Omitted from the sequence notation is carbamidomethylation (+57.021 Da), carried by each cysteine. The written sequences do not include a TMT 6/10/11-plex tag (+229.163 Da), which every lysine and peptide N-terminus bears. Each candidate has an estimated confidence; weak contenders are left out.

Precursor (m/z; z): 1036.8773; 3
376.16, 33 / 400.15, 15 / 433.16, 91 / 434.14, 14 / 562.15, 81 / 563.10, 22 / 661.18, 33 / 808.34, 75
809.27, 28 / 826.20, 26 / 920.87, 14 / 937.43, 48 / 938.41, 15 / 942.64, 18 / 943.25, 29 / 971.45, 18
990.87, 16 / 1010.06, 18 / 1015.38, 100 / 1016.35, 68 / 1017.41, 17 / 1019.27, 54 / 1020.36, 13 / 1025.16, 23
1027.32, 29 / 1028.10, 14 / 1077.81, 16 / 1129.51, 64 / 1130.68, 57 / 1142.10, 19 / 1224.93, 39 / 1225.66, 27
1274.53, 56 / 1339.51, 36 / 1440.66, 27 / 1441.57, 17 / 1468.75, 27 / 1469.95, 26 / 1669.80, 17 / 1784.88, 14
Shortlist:
- AVTTQDAVNPIESLDTWTEFVEGK | 0.99
PTMs: only the fixed ones
Calculated monoisotopic mass: 3107.6069 Da
Mass error: +1.0 ppm
Matched intensity: 79%
Backbone bonds with an ion: 13 of 23
Fragment ions:
mz,ion
376.16,y1
400.15,b2
433.16,y2
434.14,y2+i
562.15,y3
563.10,y3+i
661.18,y4
808.34,y5
809.27,y5+i
937.43,y6
938.41,y6+i
943.25,b16²⁺
990.87,y15²⁺
1015.38,b8
1016.35,b8+i
1027.32,b17-H2O²⁺ or b17-NH3²⁺
1129.51,b9
1130.68,b9+i
1142.10,b19-H2O²⁺
1224.93,b20²⁺
1274.53,b21²⁺
1339.51,b11
1440.66,y10
1441.57,y10+i
1468.75,b12
1469.95,b12+i

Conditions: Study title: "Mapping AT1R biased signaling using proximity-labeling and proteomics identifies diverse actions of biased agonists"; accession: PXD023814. The sample under study is from Homo sapiens. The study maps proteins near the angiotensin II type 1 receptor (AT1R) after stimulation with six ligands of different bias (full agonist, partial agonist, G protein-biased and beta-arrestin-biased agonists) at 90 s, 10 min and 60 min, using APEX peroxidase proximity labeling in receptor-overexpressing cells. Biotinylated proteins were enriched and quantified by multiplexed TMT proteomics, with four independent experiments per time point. The sample: material: cells (streptavidin-enriched proximity-labeled proteins); genotype: doxycycline-inducible AT1R-APEX overexpression; extract: biotin-streptavidin enrichment; method: TMT multiplexed labeling, Orbitrap. Peptides were generated by digestion with trypsin. Fragmentation was done with CID. Fragment m/z values are accurate only to about 0.5.